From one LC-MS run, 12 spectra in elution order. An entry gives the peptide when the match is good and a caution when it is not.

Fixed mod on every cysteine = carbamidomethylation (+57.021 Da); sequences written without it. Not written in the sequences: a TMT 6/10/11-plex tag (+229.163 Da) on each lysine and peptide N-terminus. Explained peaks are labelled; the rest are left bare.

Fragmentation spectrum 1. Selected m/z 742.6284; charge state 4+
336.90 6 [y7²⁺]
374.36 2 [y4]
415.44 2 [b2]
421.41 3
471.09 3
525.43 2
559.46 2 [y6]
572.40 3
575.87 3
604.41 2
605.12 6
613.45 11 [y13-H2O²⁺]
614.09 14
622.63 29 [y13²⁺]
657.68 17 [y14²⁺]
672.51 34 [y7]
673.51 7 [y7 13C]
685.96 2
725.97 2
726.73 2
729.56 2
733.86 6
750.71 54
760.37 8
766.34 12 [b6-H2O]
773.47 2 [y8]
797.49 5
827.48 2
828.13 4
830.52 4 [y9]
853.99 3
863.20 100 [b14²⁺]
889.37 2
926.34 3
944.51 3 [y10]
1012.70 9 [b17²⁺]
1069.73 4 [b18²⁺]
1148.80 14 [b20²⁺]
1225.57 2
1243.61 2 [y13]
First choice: GQP[+15.9949]GAQGVKGEP[+15.9949]GAP[+15.9949]GENGTP[+15.9949]GQAGAR [doubtful]
Neutral mass: 2966.484 Da

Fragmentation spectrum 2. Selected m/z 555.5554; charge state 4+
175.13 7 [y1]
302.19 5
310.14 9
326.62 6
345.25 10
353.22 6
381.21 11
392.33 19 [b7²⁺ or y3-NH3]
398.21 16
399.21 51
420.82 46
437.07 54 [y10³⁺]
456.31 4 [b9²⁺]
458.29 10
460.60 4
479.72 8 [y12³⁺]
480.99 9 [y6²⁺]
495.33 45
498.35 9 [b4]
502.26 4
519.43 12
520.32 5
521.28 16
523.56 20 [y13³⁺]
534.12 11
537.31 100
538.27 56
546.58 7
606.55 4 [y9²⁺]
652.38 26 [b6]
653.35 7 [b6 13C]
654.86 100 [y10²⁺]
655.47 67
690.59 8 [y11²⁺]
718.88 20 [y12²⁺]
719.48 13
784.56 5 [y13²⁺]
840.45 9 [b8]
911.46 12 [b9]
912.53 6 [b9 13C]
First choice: PGGGPGMGAPGGHPKPPHR [fairly confident]
Formula: C92[13C]8H157N29[15N]2O24S
Intensity explained: 39%
Organism: Mus musculus
Neutral mass: 2218.192 Da

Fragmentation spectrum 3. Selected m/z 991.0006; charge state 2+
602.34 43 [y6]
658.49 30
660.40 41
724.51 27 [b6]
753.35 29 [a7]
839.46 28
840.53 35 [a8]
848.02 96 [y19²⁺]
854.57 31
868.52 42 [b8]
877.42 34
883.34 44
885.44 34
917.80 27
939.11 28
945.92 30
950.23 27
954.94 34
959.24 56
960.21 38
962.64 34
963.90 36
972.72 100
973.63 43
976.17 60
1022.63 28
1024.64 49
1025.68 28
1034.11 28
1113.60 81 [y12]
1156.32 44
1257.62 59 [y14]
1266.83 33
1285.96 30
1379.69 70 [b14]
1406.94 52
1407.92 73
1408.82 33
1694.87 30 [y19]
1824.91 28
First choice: GPP[+15.9949]GAVGSP[+15.9949]GVNGAP[+15.9949]GEAGR [doubtful]
Neutral mass: 1979.987 Da

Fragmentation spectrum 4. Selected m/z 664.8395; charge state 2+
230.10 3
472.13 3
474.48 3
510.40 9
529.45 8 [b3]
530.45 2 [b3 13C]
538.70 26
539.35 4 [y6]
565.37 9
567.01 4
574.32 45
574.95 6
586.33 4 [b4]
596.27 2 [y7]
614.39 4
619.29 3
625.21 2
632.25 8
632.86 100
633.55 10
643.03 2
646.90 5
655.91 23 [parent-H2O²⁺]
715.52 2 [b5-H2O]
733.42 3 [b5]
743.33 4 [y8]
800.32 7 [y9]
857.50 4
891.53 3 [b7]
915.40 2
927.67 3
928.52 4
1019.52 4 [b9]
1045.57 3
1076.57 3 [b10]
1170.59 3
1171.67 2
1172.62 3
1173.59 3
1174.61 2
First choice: SVIGM[+15.9949]GTGAGAY [fairly confident]
Formula: C54[13C]4H94N13[15N]O19S
Intensity explained: 21%
Organism: Mus musculus
Neutral mass: 1327.664 Da
Specificity: one end was not made by the enzyme

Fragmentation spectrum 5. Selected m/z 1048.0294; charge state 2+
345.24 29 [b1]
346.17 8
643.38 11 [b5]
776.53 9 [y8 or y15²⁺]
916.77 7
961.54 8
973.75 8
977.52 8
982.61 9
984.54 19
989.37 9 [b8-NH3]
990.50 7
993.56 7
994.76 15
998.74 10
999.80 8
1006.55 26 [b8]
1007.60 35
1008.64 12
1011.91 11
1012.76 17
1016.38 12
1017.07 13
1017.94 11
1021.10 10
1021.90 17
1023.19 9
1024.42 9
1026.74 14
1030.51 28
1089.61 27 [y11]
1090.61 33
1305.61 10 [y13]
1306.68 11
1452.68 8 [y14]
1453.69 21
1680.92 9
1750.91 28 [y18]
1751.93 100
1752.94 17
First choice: N[+0.9840]AAGVFSEPSESTGAITAR [fairly confident]
Formula: C86[13C]4H144N23[15N]O33
Intensity explained: 24%
Organism: Mus musculus
Neutral mass: 2094.044 Da

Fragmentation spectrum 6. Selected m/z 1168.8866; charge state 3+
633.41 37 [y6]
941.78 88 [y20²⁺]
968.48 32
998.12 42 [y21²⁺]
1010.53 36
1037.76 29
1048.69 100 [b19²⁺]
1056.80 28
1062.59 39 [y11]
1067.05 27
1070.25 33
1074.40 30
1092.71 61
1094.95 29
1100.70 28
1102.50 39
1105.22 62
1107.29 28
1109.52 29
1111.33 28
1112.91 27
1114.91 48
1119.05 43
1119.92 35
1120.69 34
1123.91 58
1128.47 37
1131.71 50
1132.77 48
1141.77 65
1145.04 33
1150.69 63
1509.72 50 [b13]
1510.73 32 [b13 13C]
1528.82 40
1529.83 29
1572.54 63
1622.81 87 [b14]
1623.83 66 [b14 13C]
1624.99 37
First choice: QSGVANEGTDTGYLPASSMSSATSGTALSQEGGR selected as M+1 [tentative]
Neutral mass: 3503.638 Da (M+1 peak)

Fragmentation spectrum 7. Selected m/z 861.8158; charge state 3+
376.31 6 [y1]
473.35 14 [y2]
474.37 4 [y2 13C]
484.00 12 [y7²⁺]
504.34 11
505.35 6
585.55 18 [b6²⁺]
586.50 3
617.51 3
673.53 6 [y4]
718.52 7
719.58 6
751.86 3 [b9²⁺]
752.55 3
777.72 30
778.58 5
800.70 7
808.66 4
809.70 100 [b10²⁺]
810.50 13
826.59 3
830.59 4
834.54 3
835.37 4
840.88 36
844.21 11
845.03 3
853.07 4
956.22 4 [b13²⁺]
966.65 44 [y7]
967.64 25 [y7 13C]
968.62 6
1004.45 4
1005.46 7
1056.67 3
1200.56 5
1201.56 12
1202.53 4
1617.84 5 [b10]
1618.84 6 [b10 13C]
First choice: LKPQEN[+0.9840]GM[+15.9949]EDPPVSLPK [fairly confident] / LKPQ[+0.9840]ENGM[+15.9949]EDPPVSLPK [doubtful]
Formula: C106[13C]12H194N23[15N]3O35S
Intensity explained: 54%
Organism: Mus musculus
Neutral mass: 2582.426 Da

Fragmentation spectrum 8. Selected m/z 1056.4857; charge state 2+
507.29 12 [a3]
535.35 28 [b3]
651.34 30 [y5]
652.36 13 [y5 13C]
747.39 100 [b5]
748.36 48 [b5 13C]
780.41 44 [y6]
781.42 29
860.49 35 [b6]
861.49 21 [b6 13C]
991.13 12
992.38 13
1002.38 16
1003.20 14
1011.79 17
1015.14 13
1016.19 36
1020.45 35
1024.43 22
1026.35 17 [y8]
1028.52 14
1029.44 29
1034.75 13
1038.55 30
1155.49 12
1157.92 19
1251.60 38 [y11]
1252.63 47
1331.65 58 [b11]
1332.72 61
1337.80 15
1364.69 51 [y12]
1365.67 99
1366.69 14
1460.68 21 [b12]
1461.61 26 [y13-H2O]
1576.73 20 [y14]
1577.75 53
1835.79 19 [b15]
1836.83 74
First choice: SSMPDLPGAMDEPYDTR selected as M+1 [fairly confident]
Formula: C86[13C]4H140N21[15N]O32S2
Intensity explained: 46%
Organism: Mus musculus
Neutral mass: 2110.957 Da (M+1 peak)

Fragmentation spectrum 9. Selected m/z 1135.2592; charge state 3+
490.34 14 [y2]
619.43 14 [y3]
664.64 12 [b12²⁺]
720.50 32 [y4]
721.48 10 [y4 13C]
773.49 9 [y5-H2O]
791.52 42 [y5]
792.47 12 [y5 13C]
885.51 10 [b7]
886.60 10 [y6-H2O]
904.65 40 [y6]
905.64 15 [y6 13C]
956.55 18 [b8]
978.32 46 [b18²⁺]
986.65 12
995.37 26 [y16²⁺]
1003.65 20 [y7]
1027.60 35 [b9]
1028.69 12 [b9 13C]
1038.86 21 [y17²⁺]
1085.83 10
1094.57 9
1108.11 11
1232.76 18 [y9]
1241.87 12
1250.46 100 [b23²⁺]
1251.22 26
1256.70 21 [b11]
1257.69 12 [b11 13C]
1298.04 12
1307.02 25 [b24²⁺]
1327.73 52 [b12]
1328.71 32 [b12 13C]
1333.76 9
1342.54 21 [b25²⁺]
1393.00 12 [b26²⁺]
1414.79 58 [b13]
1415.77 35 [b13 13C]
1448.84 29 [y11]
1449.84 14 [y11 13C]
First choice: APEASEAAATQASPTTQLSETQVLATENK selected as M+1 [fairly confident]
Formula: C138[13C]8H242N36[15N]2O54
Intensity explained: 89%
Organism: Mus musculus
Neutral mass: 3402.756 Da (M+1 peak)

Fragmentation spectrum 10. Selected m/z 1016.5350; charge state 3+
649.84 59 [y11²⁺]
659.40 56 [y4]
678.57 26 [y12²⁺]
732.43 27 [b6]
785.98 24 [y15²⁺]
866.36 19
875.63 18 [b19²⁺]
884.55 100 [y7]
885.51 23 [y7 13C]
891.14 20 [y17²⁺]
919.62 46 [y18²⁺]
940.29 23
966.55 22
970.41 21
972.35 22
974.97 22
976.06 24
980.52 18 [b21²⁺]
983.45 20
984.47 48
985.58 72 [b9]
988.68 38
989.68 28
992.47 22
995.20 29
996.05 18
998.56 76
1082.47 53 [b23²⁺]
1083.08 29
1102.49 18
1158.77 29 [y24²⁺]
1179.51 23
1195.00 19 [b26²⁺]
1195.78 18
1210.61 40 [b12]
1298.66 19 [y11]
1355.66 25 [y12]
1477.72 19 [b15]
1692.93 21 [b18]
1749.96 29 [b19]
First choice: GSDGSVGPVGPAGPIGSAGPP[+15.9949]GFPGAP[+15.9949]GP[+15.9949]K [doubtful]
Neutral mass: 3046.583 Da

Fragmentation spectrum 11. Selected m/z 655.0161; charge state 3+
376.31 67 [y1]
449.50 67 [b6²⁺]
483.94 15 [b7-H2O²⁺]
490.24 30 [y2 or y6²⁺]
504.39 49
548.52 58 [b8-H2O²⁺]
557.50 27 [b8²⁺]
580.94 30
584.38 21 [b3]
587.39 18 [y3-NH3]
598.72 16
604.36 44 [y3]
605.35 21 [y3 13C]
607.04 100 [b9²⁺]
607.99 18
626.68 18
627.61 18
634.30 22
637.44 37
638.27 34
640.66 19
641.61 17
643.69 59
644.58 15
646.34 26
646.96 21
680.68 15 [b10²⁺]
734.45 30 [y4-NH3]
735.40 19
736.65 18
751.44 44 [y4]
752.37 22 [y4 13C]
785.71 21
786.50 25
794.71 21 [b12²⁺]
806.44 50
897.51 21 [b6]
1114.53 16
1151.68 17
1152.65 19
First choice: PCPEAISEVFNNK [confident]
Formula: C81[13C]8H141N19[15N]2O26S
Intensity explained: 52%
Organism: Mus musculus
Neutral mass: 1962.026 Da

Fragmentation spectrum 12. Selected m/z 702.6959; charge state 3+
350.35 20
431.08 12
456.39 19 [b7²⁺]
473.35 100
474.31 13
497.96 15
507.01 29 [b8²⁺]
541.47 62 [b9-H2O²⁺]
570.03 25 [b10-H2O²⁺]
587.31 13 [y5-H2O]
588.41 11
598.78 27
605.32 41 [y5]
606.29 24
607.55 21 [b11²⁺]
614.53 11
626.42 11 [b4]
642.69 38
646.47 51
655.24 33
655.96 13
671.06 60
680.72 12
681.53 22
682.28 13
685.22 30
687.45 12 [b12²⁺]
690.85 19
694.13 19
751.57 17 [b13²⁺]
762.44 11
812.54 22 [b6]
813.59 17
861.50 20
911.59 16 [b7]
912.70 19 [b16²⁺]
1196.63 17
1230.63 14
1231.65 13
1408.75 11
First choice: ALVIGEVTSGGCQPPQTY [tentative]
Neutral mass: 2105.066 Da

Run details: Material from Mus musculus was analysed. Proteins were subjected to digestion with trypsin. The measurements used Orbitrap Fusion Lumos as the mass spectrometer and CID for fragmentation. Low-resolution MS/MS; allow 0.5 m/z on fragment masses.